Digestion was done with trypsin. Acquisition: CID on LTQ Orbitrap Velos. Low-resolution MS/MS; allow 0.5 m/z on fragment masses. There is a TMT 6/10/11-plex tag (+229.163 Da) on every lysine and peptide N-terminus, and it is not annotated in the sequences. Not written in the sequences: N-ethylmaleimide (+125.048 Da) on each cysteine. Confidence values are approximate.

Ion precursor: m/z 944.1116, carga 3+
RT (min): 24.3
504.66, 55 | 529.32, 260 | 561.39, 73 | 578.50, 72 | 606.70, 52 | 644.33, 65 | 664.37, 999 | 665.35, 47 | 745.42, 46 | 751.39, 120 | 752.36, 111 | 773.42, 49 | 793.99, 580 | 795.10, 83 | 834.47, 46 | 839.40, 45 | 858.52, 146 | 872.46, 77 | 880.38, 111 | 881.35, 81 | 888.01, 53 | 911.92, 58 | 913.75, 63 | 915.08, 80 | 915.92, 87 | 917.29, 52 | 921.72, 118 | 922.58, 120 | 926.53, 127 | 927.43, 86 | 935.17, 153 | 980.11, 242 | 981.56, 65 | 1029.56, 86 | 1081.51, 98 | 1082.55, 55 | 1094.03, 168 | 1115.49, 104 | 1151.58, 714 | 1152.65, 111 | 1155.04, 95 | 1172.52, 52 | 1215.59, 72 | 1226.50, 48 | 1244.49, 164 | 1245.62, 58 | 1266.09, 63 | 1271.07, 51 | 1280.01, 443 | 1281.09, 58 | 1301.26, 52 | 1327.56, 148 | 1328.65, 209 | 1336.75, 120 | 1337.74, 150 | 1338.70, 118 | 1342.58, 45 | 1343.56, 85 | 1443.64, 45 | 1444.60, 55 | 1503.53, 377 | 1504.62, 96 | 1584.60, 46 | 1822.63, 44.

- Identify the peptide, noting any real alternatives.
  YEKEFGDGSDENEVEDQEPR (firm, 99%)

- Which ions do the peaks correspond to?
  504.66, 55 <b_4++> | 529.32, 260 <y_4> | 561.39, 73 <n/a> | 578.50, 72 <b_5++> | 606.70, 52 <b_6++> | 644.33, 65 <y_5> | 664.37, 999 <b_7++> | 665.35, 47 <n/a> | 745.42, 46 <n/a> | 751.39, 120 <n/a> | 752.36, 111 <n/a> | 773.42, 49 <y_6> | 793.99, 580 <b_10++> | 795.10, 83 <n/a> | 834.47, 46 <n/a> | 839.40, 45 <n/a> | 858.52, 146 <b_11++> | 872.46, 77 <y_7> | 880.38, 111 <n/a> | 881.35, 81 <n/a> | 888.01, 53 <n/a> | 911.92, 58 <y_16++> | 913.75, 63 <n/a> | 915.08, 80 <n/a> | 915.92, 87 <b_12++> | 917.29, 52 <n/a> | 921.72, 118 <n/a> | 922.58, 120 <n/a> | 926.53, 127 <n/a> | 927.43, 86 <n/a> | 935.17, 153 <n/a> | 980.11, 242 <b_13++> | 981.56, 65 <n/a> | 1029.56, 86 <b_14++> | 1081.51, 98 <n/a> | 1082.55, 55 <n/a> | 1094.03, 168 <b_15++> | 1115.49, 104 <y_9> | 1151.58, 714 <b_16++> | 1152.65, 111 <n/a> | 1155.04, 95 <y_18++> | 1172.52, 52 <n/a> | 1215.59, 72 <b_17++> | 1226.50, 48 <y_10-H2O> | 1244.49, 164 <y_10> | 1245.62, 58 <y_10 isotope> | 1266.09, 63 <n/a> | 1271.07, 51 <b_18-H2O++> | 1280.01, 443 <b_18++> | 1281.09, 58 <n/a> | 1301.26, 52 <n/a> | 1327.56, 148 <b_7> | 1328.65, 209 <b_19++> | 1336.75, 120 <n/a> | 1337.74, 150 <n/a> | 1338.70, 118 <n/a> | 1342.58, 45 <y_11-NH3> | 1343.56, 85 <n/a> | 1443.64, 45 <n/a> | 1444.60, 55 <n/a> | 1503.53, 377 <y_13> | 1504.62, 96 <y_13 isotope> | 1584.60, 46 <n/a> | 1822.63, 44 <y_16>.

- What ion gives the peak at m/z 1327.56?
  m/z 1327.56, ion b_7, the first 7 residues (YEKEFGD), charge 1+.

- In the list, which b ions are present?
  b4, b5, b6, b7, b10, b11, b12, b13, b14, b15, b16, b17, b18 and b19.

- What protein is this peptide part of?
  DnaJ homolog subfamily C member 21 (Dnajc21, E9Q8D0), residues 275 to 294.

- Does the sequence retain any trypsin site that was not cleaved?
  The missed-cleavage count is 1, with no cut after K3.